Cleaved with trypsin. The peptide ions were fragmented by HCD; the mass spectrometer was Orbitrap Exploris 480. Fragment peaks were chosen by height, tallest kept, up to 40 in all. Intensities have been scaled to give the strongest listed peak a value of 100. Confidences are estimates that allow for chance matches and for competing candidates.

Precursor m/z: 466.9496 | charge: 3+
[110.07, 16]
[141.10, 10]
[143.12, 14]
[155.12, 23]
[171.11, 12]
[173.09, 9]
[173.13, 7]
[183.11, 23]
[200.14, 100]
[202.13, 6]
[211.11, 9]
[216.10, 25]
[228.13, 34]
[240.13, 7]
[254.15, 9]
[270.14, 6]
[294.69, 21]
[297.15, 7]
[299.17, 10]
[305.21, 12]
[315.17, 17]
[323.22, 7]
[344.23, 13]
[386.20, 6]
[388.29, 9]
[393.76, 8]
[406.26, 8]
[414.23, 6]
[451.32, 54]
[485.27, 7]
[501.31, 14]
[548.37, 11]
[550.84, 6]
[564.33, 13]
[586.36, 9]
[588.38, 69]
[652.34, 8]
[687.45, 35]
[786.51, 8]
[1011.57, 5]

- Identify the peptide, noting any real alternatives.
  1. NLAVSQVVHK[TMTpro]	99%

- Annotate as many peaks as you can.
  110.07 is imm(H); 143.12 is AV-CO internal; 171.11 is AV internal; 200.14 is a2; 211.11 is b2-NH3; 216.10 is SQ internal; 228.13 is b2; 294.69 is y2^2+; 297.15 is VSQ-H2O internal; 299.17 is b3; 305.21 is whole tag; 315.17 is VSQ internal; 344.23 is y3^2+; 386.20 is AVSQ internal; 393.76 is y4^2+; 414.23 is VSQV internal; 451.32 is y1; 485.27 is b5; 501.31 is y6^2+; 550.84 is y7^2+; 586.36 is y8^2+; 588.38 is y2; 687.45 is y3; 786.51 is y4

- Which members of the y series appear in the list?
  y1, y2, y3, y4, y6, y7 and y8.